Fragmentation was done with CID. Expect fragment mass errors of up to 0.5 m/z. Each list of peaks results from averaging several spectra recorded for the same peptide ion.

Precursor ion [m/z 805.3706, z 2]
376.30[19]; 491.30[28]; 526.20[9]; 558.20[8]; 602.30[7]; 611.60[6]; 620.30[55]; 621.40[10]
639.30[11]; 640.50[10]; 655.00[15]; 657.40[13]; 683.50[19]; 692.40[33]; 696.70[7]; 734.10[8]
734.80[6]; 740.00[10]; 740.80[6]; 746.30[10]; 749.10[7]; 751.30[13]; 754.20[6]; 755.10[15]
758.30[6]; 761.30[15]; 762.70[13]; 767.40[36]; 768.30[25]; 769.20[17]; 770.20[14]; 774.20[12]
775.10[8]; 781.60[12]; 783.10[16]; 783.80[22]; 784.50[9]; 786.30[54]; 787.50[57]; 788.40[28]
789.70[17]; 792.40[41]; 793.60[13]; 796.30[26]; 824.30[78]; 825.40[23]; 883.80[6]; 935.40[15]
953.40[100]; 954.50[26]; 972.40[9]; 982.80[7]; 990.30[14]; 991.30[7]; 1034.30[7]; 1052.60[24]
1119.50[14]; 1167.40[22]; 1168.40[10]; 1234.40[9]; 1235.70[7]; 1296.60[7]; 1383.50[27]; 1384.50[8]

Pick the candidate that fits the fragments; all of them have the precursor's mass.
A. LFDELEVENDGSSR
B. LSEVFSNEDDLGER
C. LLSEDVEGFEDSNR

Answer: C
Looking at matched b and y ions, we get 3 for A, 3 for B and 18 for C.

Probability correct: 0.99
Fragment annotation: 376.30 [y3], 491.30 [y4], 558.20 [b5], 602.30 [y5-H2O], 620.30 [y5], 621.40 [y5 isotope], 639.30 [b6-H2O], 657.40 [b6], 692.40 [y12++], 758.30 [a7], 767.40 [y6], 786.30 [b7], 796.30 [prec-H2O++], 824.30 [y7], 935.40 [y8-H2O], 953.40 [y8], 954.50 [y8 isotope], 972.40 [b9-H2O], 990.30 [b9], 991.30 [b9 isotope], 1034.30 [y9-H2O], 1052.60 [y9], 1119.50 [b10], 1167.40 [y10], 1168.40 [y10 isotope], 1234.40 [b11], 1296.60 [y11], 1383.50 [y12], 1384.50 [y12 isotope]